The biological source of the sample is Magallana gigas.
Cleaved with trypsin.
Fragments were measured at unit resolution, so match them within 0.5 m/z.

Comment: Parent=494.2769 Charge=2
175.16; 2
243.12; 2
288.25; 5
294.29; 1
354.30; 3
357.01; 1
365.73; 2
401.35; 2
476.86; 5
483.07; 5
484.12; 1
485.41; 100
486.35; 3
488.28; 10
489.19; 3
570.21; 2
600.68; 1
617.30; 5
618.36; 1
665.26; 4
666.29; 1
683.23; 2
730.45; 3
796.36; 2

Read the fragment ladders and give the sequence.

Precursor record: m/z 494.2769 | charge 2+ | neutral mass 986.539 Da.

The y series goes from the C-terminus, and its starting value is water plus a proton (19.018):
y1 175.16: +156.14 = R
y2 288.25: +113.09 = L/I
y3 401.35: +113.10 = L/I
y4 488.28: +86.93 = S
y5 617.30: +129.02 = E
y6 730.45: +113.15 = L/I
The gap from the last y ion to the whole peptide (MH+) is 257.10, which corresponds to a gap that could be A + W, or C(+57.02) + P, or E + K/Q, or R + T

That gives [257.10 Da]LESLLR; these steps do not settle the rest. Each L may be isoleucine.

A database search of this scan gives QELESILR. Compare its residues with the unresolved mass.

257.10 = QE (calculated 257.101)
Whole peptide: calculated 986.540 Da, measured 986.539.

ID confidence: confident
Fragment annotation: {"precursor-18^2": 485.41, "y4": 488.28, "y2": 288.25, "y5": 617.30, "b3-17": 354.30, "y6": 730.45, "y4 iso1": 489.19, "y6^2": 365.73, "y1": 175.16, "y3": 401.35, "y5 iso1": 618.36}